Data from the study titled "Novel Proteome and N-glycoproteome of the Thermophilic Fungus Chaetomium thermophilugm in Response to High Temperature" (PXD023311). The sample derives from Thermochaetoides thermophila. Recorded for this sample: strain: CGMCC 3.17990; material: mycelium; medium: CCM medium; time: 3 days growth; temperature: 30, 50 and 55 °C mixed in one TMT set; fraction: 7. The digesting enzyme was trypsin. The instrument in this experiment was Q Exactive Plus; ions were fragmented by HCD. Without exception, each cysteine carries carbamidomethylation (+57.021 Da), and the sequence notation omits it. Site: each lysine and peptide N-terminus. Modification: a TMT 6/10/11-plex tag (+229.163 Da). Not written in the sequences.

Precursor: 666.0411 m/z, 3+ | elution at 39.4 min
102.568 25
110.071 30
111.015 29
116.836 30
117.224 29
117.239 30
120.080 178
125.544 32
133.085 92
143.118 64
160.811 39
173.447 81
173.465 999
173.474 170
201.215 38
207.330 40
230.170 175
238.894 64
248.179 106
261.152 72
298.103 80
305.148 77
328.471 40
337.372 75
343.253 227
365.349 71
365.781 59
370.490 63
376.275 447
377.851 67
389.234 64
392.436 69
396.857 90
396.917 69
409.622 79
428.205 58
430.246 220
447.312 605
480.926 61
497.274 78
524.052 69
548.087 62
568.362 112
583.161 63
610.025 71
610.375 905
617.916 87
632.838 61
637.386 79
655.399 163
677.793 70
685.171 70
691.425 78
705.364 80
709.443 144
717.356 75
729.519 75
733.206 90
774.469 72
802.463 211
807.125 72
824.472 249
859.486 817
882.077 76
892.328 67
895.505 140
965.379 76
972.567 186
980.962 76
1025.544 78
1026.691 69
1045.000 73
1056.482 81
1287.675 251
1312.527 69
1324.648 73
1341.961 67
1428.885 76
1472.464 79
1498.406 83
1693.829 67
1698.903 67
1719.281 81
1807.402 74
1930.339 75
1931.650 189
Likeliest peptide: IPQSFGIEADVYAK [99%]
Calculated mass: 1995.1083 Da
Intensity explained: 46%
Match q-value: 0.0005
Species: Chaetomium thermophilum
Observed mass: 1995.101 Da
Order not shown by the fragments: P2-Q3
Interpreted peaks:
120.080,immonium F
230.170,whole tag
343.253,b_1+
376.275,y_1+
447.312,y_2+
568.362,b_3+
610.375,y_3+
637.386,b_4-H2O+
655.399,b_4+
709.443,y_4+
774.469,a_5+
802.463,b_5+
824.472,y_5+
859.486,b_6+
895.505,y_6+
972.567,b_7+
1287.675,b_10+